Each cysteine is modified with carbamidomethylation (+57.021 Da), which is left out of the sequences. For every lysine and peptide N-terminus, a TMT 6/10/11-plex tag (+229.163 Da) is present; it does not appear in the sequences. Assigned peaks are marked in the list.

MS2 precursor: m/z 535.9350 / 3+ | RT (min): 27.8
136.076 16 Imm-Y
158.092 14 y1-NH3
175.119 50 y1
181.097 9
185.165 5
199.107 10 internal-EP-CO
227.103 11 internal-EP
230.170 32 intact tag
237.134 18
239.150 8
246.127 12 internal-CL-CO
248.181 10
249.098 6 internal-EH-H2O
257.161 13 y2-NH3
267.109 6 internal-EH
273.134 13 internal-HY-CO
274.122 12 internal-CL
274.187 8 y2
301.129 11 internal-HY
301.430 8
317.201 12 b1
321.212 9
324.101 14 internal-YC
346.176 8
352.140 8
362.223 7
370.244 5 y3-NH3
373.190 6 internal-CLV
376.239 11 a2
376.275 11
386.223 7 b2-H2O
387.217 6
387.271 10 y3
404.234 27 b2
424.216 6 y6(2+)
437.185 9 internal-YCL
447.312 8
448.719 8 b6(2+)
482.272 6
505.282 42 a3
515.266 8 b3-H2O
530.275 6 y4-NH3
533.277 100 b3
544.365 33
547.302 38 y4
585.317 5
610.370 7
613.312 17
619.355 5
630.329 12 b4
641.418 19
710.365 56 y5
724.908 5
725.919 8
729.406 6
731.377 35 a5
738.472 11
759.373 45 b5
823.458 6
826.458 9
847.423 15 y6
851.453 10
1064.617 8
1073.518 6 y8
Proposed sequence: SSEPEHYCLVR 0.99
PTMs: only the fixed ones
Chemical formula: C66[13C]4H109N18[15N]O22S
Calculated monoisotopic mass: 1604.7820 Da
Intensity explained: 72%
Bonds covered: 10 of 10
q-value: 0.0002
Protein match: Inositol-trisphosphate 3-kinase A (Itpka, Q8R071)
Residues: 209-219
Species: Mus musculus
Order not fixed by the main ion series: none

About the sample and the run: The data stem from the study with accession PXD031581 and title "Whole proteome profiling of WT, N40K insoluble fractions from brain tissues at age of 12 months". The specimen is from Mus musculus. Experimental condition: run type: fraction series; material: hippocampus; time: 12 months of age; extract: RIPA-insoluble fraction (8 M urea, 2% SDS); tmt mix: wild type and N40K transgenic; fraction: 28. The protease used was trypsin. Note that the data were acquired on Q Exactive HF with HCD fragmentation.